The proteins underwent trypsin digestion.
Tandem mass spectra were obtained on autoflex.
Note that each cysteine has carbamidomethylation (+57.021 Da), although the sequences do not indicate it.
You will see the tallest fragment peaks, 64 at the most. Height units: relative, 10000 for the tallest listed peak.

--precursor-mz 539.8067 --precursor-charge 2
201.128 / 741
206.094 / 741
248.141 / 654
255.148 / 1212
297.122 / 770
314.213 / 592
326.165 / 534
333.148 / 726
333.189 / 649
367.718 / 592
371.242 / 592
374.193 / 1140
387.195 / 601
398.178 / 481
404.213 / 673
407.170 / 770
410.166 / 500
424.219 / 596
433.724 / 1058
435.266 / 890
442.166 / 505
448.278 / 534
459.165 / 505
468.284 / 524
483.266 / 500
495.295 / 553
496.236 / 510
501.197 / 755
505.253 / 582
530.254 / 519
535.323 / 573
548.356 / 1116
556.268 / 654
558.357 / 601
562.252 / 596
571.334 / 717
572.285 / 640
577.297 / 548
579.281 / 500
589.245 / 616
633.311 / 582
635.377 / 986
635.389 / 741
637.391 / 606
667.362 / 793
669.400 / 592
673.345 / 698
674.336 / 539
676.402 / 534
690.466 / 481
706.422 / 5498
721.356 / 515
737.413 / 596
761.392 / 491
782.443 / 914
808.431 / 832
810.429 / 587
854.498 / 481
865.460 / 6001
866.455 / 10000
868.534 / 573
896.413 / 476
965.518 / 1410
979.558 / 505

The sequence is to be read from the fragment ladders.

The precursor at m/z 539.8067, charge 2+, has a neutral mass of 1077.599 Da.

Take water plus a proton (19.018) as the start and read the y series from the C-terminus:
y ion 435.266: +416.248 = an open gap
y ion 548.356: +113.090 = L/I
y ion 635.389: +87.033 = S
y ion 706.422: +71.033 = A
y ion 866.455: +160.033 = C(+57.02)
y ion 965.518: +99.063 = V
From: last y ion; to: whole peptide (MH+); difference: 113.09 = L/I

So far the sequence reads LVCASL{416.248}, with masses in place of the unread parts. Each L may be isoleucine.

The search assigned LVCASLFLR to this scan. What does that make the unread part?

The gap of 416.248 is FLR, calculated 416.254.
Calculated mass 1077.600 Da; observed 1077.599 Da.

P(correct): 99%
Marked peaks: 433.724 [y7^2], 435.266 [y3], 483.266 [y8^2], 548.356 [y4], 635.389 [y5], 706.422 [y6], 866.455 [y7], 965.518 [y8]